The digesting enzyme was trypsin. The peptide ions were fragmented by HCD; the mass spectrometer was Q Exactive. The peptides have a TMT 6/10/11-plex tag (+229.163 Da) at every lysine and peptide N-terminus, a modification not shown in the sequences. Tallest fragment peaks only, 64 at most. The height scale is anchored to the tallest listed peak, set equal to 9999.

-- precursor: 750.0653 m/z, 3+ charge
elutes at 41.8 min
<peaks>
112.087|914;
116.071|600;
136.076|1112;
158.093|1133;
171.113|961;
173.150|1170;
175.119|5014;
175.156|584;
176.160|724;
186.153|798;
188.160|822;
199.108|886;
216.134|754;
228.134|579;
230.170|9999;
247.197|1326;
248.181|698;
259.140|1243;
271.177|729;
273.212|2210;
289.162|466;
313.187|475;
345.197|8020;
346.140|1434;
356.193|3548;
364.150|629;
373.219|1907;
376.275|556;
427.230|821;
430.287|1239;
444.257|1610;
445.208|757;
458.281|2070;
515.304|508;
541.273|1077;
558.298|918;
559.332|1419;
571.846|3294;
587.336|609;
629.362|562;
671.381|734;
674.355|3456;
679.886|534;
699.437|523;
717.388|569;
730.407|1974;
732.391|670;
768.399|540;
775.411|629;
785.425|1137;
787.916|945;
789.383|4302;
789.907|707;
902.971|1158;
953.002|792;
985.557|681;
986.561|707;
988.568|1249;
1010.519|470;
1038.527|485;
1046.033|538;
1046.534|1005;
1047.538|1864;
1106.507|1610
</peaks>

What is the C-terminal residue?
Arginine, written R.

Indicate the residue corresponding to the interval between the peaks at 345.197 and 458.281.
The two peaks differ by 113.084; this matches leucine or isoleucine (L/I), residue mass 113.084.

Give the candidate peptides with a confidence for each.
  DLTDDTTDKNLNAPTR (99%)

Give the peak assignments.
175.119 (y1), 373.219 (y3), 444.257 (y4), 558.298 (y5), 671.381 (y6), 785.425 (y7), 571.846 (y8²⁺), 629.362 (y9²⁺), 679.886 (y10²⁺), 730.407 (y11²⁺), 787.916 (y12²⁺), 345.197 (b1), 458.281 (b2), 559.332 (b3), 674.355 (b4), 789.383 (b5), 1106.507 (b8), 732.391 (b9²⁺), 902.971 (b12²⁺), 158.093 (y1-NH3), 259.140 (y2-NH3), 356.193 (y3-NH3), 427.230 (y4-NH3), 541.273 (y5-NH3), 768.399 (y7-NH3), 430.287 (a2), 171.113 (internal PT-CO), 199.108 (internal PT), 228.134 (internal NL), 587.336 (internal DKN), 699.437 (internal KNLN), 112.087 (imm R-NH3), 230.170 (tag ion)